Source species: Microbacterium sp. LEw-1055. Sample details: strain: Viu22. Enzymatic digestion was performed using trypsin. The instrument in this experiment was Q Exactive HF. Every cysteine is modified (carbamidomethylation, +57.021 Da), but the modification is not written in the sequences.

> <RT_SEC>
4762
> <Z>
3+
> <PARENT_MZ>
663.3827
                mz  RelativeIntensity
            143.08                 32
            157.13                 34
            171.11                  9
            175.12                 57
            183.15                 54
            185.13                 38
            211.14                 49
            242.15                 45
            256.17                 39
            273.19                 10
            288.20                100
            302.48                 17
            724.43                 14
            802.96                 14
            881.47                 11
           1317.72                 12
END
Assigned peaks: 143.08 (b2) | 157.13 (internal-AL-CO) | 171.11 (internal-GL) | 175.12 (y1) | 183.15 (internal-PL-CO) | 185.13 (internal-AL) | 211.14 (internal-PL) | 242.15 (internal-LQ) | 256.17 (b3) | 288.20 (y2) | 724.43 (y6) | 802.96 (y15 2+)
Top hit: AALQPLAGGLTDRPPIELR, probability 0.90
Modified residues: none; Calculated mass: 1987.1215 Da; Precursor error: +2.4 ppm; Backbone bonds with an ion: 6 of 18; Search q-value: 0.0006; Order taken from the database: P5-R13, P14-E17